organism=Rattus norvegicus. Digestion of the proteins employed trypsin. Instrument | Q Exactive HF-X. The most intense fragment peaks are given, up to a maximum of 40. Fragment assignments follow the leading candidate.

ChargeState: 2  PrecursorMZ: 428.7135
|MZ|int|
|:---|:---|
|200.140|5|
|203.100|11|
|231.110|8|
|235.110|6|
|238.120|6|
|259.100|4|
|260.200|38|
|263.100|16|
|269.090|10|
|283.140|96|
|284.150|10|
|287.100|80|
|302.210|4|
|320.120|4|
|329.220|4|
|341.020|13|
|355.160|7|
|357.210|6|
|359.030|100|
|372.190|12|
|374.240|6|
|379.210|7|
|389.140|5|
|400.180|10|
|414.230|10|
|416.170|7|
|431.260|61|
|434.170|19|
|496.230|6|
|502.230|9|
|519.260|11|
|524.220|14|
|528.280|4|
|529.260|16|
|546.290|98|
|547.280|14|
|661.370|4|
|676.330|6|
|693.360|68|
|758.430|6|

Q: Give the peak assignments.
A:
- 260.200: y(2)+
- 283.140: a(2)+
- 287.100: DGN internal
- 357.210: y(3)-NH3+
- 374.240: y(3)+
- 414.230: y(4)-NH3+
- 431.260: y(4)+
- 434.170: FDGN internal
- 528.280: y(5)-H2O+
- 529.260: y(5)-NH3+
- 546.290: y(5)+
- 676.330: y(6)-NH3+
- 693.360: y(6)+

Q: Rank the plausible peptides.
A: YFDGNLK
Certainty: high, 99%

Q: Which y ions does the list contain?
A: y2, y3, y4, y5 and y6.

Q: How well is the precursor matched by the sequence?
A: Theory gives m/z 428.7136; the error is then -0.3 ppm.